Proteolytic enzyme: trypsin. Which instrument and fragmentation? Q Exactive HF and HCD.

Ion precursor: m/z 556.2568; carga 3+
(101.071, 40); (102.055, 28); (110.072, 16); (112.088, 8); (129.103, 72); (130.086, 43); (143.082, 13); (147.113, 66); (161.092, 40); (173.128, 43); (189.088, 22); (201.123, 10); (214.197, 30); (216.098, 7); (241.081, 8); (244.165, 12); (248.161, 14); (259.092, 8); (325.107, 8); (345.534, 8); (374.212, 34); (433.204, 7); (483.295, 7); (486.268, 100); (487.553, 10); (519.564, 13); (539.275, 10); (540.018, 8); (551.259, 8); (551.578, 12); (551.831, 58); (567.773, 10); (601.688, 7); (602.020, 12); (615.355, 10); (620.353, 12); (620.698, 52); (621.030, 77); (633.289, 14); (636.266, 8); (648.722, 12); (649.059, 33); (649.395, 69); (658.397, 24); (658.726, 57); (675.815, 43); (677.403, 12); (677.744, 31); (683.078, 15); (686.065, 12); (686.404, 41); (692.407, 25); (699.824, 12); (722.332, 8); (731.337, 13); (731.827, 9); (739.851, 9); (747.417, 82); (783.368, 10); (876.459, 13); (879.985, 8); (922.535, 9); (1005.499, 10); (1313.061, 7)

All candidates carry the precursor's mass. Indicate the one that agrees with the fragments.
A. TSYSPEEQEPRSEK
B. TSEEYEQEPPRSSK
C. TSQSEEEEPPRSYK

C, that is, TSQSEEEEPPRSYK.

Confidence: 0.99
Matched peaks: y6+ at 747.417, y1-H2O+ at 129.103, y1+ at 147.113, y1-NH3+ at 130.086, y11++ at 675.815, imm. Q at 101.071, a2+ at 161.092, y6++ at 374.212, imm. E at 102.055, b2+ at 189.088, y12-NH3++ at 731.337, y7+ at 876.459, y8+ at 1005.499, y9++ at 567.773, y13++ at 783.368, y12++ at 739.851, imm. R-NH3 at 112.088